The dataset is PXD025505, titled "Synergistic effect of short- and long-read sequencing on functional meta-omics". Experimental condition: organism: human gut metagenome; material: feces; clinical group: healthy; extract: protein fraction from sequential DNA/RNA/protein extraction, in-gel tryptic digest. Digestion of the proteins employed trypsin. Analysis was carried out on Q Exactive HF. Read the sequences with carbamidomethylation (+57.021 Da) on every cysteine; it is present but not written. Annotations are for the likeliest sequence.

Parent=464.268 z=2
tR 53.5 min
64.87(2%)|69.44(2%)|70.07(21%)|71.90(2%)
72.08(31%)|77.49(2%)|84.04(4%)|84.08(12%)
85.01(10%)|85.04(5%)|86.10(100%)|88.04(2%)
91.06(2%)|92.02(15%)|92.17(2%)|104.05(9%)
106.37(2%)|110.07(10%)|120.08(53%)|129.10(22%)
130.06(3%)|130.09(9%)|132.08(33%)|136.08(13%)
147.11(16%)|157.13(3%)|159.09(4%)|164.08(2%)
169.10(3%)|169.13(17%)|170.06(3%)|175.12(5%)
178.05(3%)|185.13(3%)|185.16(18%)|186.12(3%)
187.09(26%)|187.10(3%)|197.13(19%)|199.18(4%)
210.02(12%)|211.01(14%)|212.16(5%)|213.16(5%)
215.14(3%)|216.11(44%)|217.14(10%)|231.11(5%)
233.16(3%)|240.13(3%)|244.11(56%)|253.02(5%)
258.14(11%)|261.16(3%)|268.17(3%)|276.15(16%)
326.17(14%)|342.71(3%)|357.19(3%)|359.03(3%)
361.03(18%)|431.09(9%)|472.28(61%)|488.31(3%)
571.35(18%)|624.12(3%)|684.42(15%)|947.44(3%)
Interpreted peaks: [(147.11, "y1"), (276.15, "y2"), (472.28, "y4"), (571.35, "y5"), (684.42, "y6"), (342.71, "y6^2"), (244.11, "b2"), (357.19, "b3"), (129.10, "y1-18"), (130.09, "y1-17"), (258.14, "y2-18"), (216.11, "a2"), (169.13, "int(VP-28)"), (185.16, "int(IV-28)"), (197.13, "int(VP)"), (213.16, "int(IV)"), (326.17, "int(PVE)"), (70.07, "Imm-P"), (72.08, "Imm-V"), (84.04, "Imm-E-18"), (84.08, "Imm-K-17"), (86.10, "Imm-L/I"), (159.09, "Imm-W")]
Likeliest peptide: GWIVPVEK
Confidence: 99%
Also possible: nothing close
Mods: none | Monoisotopic mass: 926.5226 Da | Intensity explained: 61% | Neutral mass: 926.521 Da | Order not fixed by the main ion series: G1-W2, P5-V6